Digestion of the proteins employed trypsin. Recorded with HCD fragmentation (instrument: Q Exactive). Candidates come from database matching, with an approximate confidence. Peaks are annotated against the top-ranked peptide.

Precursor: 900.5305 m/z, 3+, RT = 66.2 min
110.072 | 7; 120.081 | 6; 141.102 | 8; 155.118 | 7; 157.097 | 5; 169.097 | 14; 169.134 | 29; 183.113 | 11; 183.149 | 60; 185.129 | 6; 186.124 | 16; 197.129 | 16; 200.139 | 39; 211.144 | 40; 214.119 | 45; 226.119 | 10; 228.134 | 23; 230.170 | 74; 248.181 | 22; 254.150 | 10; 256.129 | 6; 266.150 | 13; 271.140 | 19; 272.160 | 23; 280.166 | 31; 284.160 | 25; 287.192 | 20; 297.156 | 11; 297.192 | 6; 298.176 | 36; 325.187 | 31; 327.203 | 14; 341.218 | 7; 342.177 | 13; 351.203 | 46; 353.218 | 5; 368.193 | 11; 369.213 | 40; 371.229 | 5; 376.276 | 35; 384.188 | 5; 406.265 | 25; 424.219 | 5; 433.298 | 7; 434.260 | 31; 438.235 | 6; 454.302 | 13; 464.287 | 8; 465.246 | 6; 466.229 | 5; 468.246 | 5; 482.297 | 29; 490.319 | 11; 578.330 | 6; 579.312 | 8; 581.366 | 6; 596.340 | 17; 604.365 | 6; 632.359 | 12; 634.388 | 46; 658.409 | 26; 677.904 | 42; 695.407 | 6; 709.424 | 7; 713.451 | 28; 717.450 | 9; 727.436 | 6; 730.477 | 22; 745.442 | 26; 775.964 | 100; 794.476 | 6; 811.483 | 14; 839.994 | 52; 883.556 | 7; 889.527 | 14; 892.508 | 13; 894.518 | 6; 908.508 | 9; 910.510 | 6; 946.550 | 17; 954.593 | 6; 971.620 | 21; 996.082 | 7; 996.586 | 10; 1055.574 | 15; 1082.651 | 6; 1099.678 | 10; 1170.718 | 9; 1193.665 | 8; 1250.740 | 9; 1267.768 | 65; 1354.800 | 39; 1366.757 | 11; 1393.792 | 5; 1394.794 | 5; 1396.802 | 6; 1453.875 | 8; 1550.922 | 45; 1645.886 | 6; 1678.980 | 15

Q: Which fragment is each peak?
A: y1 (376.276) | y4 (730.477) | y7 (971.620) | y8 (1099.678) | y9 (1170.718) | y10 (1267.768) | y10(2+) (634.388) | y11 (1354.800) | y11(2+) (677.904) | y12 (1453.875) | y12(2+) (727.436) | y13 (1550.922) | y13(2+) (775.964) | y14(2+) (811.483) | y15 (1678.980) | y15(2+) (839.994) | y16(2+) (889.527) | y17(2+) (946.550) | y18(2+) (996.082) | b2 (228.134) | b3 (325.187) | b6 (596.340) | b7 (709.424) | y4-NH3 (713.451) | y6-NH3 (883.556) | y7-NH3 (954.593) | y8-NH3 (1082.651) | y10-NH3 (1250.740) | b6-H2O (578.330) | b6-NH3 (579.312) | a2 (200.139) | a3 (297.192) | int(AP-CO) (141.102) | int(VG) (157.097) | int(AP) (169.097) | int(PV-CO) (169.134) | int(LP-CO) (183.149) | int(AL) (185.129) | int(VN-CO) (186.124) | int(PV) (197.129) | int(LP) (211.144) | int(VN) (214.119) | int(GAP) (226.119) | int(ISA-H2O) (254.150) | int(SPA) (256.129) | int(PVS-H2O) (266.150) | int(NVG) (271.140) | int(ISA) (272.160) | int(PIS-H2O) (280.166) | int(PVS) (284.160) | int(PAQ) (297.156) | int(PIS) (298.176) | int(LVN) (327.203) | int(NVGA) (342.177) | int(PAQA) (368.193) | int(PISA) (369.213) | int(SALV) (371.229) | int(SPAQ) (384.188) | int(PISAL) (482.297) | int(PISALV) (581.366) | intact tag (230.170) | y18(2+) iso1 (996.586)

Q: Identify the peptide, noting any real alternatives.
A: NLPISALVNVGAPVSPAQAGLPTRK[TMT6plex] (0.99)

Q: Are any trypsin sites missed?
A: 1; cleavage was missed after R24.

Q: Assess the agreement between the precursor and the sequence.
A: Calculated m/z 900.5305 implies an error of 0.0 ppm.